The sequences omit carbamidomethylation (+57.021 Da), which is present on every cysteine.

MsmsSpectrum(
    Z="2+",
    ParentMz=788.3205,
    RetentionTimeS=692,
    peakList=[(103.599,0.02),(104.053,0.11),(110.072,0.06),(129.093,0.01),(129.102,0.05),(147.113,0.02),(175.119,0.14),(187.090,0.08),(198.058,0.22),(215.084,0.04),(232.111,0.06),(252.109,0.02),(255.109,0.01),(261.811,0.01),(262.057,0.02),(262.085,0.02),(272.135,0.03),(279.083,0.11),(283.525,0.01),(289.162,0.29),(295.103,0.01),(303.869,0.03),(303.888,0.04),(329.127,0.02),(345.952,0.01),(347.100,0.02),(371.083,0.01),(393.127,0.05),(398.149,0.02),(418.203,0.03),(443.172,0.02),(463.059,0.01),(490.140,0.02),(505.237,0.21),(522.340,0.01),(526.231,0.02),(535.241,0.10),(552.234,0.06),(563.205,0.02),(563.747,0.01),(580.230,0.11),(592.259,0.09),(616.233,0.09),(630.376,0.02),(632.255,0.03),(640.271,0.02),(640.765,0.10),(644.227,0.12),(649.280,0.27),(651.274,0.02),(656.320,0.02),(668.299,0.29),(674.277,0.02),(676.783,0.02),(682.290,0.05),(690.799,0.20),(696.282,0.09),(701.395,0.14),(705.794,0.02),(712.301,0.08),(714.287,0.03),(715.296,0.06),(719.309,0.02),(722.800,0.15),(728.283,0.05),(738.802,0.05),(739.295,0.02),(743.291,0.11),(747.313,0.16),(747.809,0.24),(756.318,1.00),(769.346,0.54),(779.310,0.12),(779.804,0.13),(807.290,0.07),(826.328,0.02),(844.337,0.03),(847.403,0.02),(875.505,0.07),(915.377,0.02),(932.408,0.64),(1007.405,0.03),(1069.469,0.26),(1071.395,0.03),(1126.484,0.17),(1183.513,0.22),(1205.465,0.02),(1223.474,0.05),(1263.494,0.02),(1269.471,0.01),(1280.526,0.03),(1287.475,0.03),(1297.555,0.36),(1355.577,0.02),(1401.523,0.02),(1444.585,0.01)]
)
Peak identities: [(104.053, "imm M"), (110.072, "imm H"), (175.119, "y1"), (215.084, "b2-64"), (252.109, "internal-GGH"), (262.085, "internal-M(ox)N"), (272.135, "y2-17"), (279.083, "b2"), (289.162, "y2"), (329.127, "b3-64"), (393.127, "b3"), (418.203, "y3"), (443.172, "b5-64"), (490.140, "b5-17"), (505.237, "y4"), (526.231, "y8-18^2+"), (535.241, "y8^2+"), (563.747, "y9^2+"), (580.230, "b6-64"), (592.259, "y10^2+"), (616.233, "a6"), (640.271, "y11-18^2+"), (640.765, "y11-17^2+"), (644.227, "b6"), (649.280, "y11^2+"), (651.274, "y5-17"), (668.299, "y5"), (690.799, "y12-64^2+"), (714.287, "y12-17^2+"), (722.800, "y12^2+"), (743.291, "b7-64"), (756.318, "prec-64^2+"), (769.346, "y6"), (779.310, "prec-18^2+"), (779.804, "prec-17^2+"), (807.290, "b7"), (844.337, "b8-64"), (915.377, "y7-17"), (932.408, "y7"), (1007.405, "b9-64"), (1069.469, "y8"), (1071.395, "b9"), (1126.484, "y9"), (1183.513, "y10"), (1223.474, "b11-64"), (1269.471, "b11-18"), (1280.526, "y11-17"), (1287.475, "b11"), (1297.555, "y11"), (1401.523, "b12"), (1444.585, "y12")]
Best candidate: MM(ox)NGGHYTYSENR
ID confidence: 99%
Calculated monoisotopic mass: 1574.6242 Da | Matched intensity: 77% | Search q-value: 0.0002 | From protein: Parkinson disease protein 7 (PARK7, Q99497) | Protein's organism: Homo sapiens | Precursor neutral mass: 1574.626 Da

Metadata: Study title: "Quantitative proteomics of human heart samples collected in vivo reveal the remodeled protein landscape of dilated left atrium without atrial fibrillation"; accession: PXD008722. The sample comes from Homo sapiens. Recorded for this sample: material: right atrium biopsy; clinical group: mitral valve regurgitation; fraction: 7. Digestion was done with trypsin. Fragmentation was carried out by HCD, with Q Exactive as the instrument.